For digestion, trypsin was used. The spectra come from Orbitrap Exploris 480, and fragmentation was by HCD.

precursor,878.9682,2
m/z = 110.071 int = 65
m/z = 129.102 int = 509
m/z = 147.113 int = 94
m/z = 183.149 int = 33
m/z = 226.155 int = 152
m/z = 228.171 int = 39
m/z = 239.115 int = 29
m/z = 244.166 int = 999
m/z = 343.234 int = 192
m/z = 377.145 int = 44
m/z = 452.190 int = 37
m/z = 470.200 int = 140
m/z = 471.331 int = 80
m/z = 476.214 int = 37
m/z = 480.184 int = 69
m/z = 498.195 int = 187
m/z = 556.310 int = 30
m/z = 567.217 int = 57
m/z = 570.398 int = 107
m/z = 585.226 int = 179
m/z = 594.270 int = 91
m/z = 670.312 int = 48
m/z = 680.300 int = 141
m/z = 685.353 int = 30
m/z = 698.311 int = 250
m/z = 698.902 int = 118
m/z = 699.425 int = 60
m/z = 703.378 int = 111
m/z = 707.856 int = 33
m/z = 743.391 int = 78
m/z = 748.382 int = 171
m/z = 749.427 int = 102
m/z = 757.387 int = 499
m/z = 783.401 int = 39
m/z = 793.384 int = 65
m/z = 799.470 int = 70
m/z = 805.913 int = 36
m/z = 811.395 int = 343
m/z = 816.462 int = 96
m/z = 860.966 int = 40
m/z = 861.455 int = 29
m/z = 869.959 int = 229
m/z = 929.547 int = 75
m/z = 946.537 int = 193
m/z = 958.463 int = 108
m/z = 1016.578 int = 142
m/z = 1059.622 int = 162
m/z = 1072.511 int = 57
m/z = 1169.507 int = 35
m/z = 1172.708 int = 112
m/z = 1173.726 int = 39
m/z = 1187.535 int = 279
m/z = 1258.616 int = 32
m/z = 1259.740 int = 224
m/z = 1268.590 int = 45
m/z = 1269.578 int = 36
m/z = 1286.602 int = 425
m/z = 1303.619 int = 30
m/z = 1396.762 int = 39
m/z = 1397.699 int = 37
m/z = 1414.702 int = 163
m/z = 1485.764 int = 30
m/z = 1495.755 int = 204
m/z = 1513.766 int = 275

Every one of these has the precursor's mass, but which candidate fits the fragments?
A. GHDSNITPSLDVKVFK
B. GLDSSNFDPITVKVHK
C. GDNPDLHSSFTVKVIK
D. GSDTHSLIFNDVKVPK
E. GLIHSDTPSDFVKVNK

Option D.

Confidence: secure, 99%
Peak labels: 147.113 (y1) | 244.166 (y2) | 343.234 (y3) | 471.331 (y4) | 570.398 (y5) | 799.470 (y7) | 946.537 (y8) | 1059.622 (y9) | 1172.708 (y10) | 1259.740 (y11) | 698.902 (y12^2) | 749.427 (y13^2) | 498.195 (b5) | 585.226 (b6) | 698.311 (b7) | 811.395 (b8) | 958.463 (b9) | 1072.511 (b10) | 1187.535 (b11) | 594.270 (b11^2) | 1286.602 (b12) | 1414.702 (b13) | 707.856 (b13^2) | 1513.766 (b14) | 757.387 (b14^2) | 805.913 (b15^2) | 129.102 (y1-H2O) | 226.155 (y2-H2O) | 480.184 (b5-H2O) | 567.217 (b6-H2O) | 680.300 (b7-H2O) | 793.384 (b8-H2O) | 1268.590 (b12-H2O) | 1269.578 (b12-NH3) | 1495.755 (b14-H2O) | 748.382 (b14-H2O^2) | 470.200 (a5) | 670.312 (a7) | 783.401 (a8) | 1485.764 (a14) | 869.959 (parent-H2O^2) | 228.171 (int(VK)) | 239.115 (int(TH)) | 377.145 (int(FND)) | 476.214 (int(FNDV)) | 110.071 (H immonium)